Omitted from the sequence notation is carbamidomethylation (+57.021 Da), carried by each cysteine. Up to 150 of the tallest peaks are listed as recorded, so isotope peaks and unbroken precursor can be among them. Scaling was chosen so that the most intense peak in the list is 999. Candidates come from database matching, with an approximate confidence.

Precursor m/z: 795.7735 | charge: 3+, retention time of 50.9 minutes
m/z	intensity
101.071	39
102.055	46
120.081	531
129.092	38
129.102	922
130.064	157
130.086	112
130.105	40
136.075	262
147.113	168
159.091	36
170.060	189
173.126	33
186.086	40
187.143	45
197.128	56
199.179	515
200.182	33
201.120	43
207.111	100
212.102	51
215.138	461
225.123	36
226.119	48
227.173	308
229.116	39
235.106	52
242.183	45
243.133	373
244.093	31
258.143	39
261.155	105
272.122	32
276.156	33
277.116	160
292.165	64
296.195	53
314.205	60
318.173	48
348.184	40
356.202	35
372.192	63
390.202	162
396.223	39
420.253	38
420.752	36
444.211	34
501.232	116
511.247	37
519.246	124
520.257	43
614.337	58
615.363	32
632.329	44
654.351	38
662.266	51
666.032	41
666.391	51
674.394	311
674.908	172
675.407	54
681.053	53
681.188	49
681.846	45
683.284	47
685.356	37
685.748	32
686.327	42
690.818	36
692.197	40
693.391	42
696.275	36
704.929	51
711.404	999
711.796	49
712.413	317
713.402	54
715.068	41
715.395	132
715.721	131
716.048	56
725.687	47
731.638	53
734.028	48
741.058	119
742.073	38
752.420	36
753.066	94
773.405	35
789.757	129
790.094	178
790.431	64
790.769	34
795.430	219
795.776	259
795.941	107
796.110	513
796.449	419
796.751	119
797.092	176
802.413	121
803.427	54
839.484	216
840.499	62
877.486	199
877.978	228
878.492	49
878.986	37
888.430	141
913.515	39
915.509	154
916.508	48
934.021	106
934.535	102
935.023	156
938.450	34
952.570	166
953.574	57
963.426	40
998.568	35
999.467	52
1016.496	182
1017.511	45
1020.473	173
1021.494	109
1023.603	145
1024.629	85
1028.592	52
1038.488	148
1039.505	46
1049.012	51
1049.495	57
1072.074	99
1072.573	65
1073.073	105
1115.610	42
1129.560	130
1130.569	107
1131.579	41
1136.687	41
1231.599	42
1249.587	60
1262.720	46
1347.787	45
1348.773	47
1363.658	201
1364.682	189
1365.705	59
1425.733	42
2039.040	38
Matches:
* ELFELYKDPNLAIKPPQLEK (confident, 99%)
Mods: none
Formula: C112H177N25O32
Calculated monoisotopic mass: 2384.2991 Da
Source protein: Probable 6-phospho-beta-glucosidase (licH, P46320)
Species: Bacillus subtilis
Order not shown by the fragments: E1-L2, Y6-D8, P9-N10, Q17-L18
Assigned peaks:
147.113 y(1)
276.156 y(2)
614.337 y(5)
711.404 y(6)
356.202 y(6)++
839.484 y(7)
420.253 y(7)++
952.570 y(8)
1023.603 y(9)
1136.687 y(10)
1347.787 y(12)
674.394 y(12)++
877.486 y(15)++
934.021 y(16)++
998.568 y(17)++
666.032 y(17)+++
1072.074 y(18)++
243.133 b(2)
390.202 b(3)
519.246 b(4)
632.329 b(5)
1038.488 b(8)
1249.587 b(10)
681.846 b(11)++
935.023 b(16)++
129.102 y(1)-H2O
130.086 y(1)-NH3
258.143 y(2)-H2O
130.064 y(2)-NH3++
693.391 y(6)-H2O
225.123 b(2)-H2O
372.192 b(3)-H2O
501.232 b(4)-H2O
1020.473 b(8)-H2O
1021.494 b(8)-NH3
511.247 b(8)-NH3++
1231.599 b(10)-H2O
102.055 a(1)
215.138 a(2)
789.757 parent-H2O+++
212.102 internal PN
242.183 internal IK
261.155 internal LF
277.116 internal FE
292.165 internal YK
396.223 internal PNLA
101.071 immonium Q
120.081 immonium F
136.075 immonium Y
130.105 y(1)-H2O 13C
420.752 y(7)++ 13C
712.413 y(6) 13C
790.094 parent-H2O+++ 13C
790.431 parent-H2O+++ 13C2
790.769 parent-H2O+++ 13C3
953.574 y(8) 13C
1072.573 y(18)++ 13C
1073.073 y(18)++ 13C2

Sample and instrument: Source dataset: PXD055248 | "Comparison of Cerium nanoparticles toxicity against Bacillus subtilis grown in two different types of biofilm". Sample: Bacillus subtilis. Sample details: strain: NCIB3610. The protein sample was treated with trypsin for digestion. The data come from Q Exactive.